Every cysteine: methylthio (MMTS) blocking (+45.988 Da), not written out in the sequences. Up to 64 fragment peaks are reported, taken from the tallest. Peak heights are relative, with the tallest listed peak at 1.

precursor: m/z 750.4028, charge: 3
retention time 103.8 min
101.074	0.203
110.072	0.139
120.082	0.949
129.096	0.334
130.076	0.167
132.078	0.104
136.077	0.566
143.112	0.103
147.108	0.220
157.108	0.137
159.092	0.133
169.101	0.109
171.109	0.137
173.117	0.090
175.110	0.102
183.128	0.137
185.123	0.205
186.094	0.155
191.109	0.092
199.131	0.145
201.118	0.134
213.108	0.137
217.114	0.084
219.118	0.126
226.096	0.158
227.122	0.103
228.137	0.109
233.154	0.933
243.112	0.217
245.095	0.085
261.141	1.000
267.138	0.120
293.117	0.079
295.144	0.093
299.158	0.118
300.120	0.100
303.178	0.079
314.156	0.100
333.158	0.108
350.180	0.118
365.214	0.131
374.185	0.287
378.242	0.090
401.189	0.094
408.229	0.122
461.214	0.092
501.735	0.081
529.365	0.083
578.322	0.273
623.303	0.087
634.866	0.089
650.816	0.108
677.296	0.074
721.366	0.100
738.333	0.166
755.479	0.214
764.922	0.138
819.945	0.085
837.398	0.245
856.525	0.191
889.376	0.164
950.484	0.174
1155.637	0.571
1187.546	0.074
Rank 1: IFFANQPYLPSDTPELLRK
Chance of being right: 0.90
Elemental formula: C106H161N25O29 | Precursor mass error: -1.2 ppm | Explained intensity: 31% | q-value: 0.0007 | Precursor neutral mass: 2248.187 Da | Order not shown by the fragments: I1-F3, A4-Q6, P7-Y8, P10-D12, P14-K19
Marked peaks:
101.074	0.203 ?
110.072	0.139 ?
120.082	0.949 immonium F
129.096	0.334 ?
130.076	0.167 ?
132.078	0.104 ?
136.077	0.566 immonium Y
143.112	0.103 ?
147.108	0.220 ?
157.108	0.137 ?
159.092	0.133 ?
169.101	0.109 ?
171.109	0.137 ?
173.117	0.090 ?
175.110	0.102 ?
183.128	0.137 ?
185.123	0.205 ?
186.094	0.155 ?
191.109	0.092 ?
199.131	0.145 ?
201.118	0.134 ?
213.108	0.137 ?
217.114	0.084 ?
219.118	0.126 ?
226.096	0.158 ?
227.122	0.103 ?
228.137	0.109 ?
233.154	0.933 ?
243.112	0.217 ?
245.095	0.085 ?
261.141	1.000 ?
267.138	0.120 ?
293.117	0.079 ?
295.144	0.093 ?
299.158	0.118 ?
300.120	0.100 internal-PSD
303.178	0.079 ?
314.156	0.100 ?
333.158	0.108 internal-FAN
350.180	0.118 ?
365.214	0.131 ?
374.185	0.287 ?
378.242	0.090 y6++
401.189	0.094 ?
408.229	0.122 b3
461.214	0.092 internal-FANQ
501.735	0.081 ?
529.365	0.083 ?
578.322	0.273 y10++
623.303	0.087 ?
634.866	0.089 y11++
650.816	0.108 ?
677.296	0.074 ?
721.366	0.100 b6
738.333	0.166 ?
755.479	0.214 y6
764.922	0.138 y13++
819.945	0.085 y14-H2O++
837.398	0.245 ?
856.525	0.191 y7
889.376	0.164 ?
950.484	0.174 ?
1155.637	0.571 y10
1187.546	0.074 ?

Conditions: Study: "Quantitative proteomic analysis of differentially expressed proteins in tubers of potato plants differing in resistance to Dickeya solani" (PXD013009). The sample comes from Solanum tuberosum. The sample: material: tuber tissue. The protease used was trypsin. Measurements were performed with Q Exactive as the instrument.